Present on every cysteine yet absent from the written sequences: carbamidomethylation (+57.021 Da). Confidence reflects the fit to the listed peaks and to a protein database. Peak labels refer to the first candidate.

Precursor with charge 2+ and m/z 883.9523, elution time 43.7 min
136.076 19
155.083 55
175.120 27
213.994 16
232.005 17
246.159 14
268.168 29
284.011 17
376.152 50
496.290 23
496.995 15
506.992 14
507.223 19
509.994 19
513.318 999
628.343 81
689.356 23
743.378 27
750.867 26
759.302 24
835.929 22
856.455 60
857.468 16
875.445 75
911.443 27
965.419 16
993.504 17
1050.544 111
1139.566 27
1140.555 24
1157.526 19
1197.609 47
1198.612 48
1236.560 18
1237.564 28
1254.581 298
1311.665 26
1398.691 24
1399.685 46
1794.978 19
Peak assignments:
ion	m/z
b2	155.083
y1	175.120
y2	246.159
b3	268.168
y5-17	496.290
y5	513.318
y6	628.343
y7	743.378
y8	856.455
precursor-17^2	875.445
b9	911.443
y9	993.504
y10	1050.544
b11	1139.566
y11	1197.609
y11 iso1	1198.612
b12-18	1236.560
b12-17	1237.564
b12	1254.581
y12	1311.665
y13	1398.691
Candidates:
#1 PGLTSNFGHLDDPGLAR, 0.99
PTMs: none
Calculated mass: 1765.8747 Da
Matched intensity: 83%
Protein: Transcription factor ETV7 (ETV7, Q9Y603)
Location: 165-181
Taxon: Homo sapiens

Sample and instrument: Species sampled: Homo sapiens. The method of fragmentation was HCD.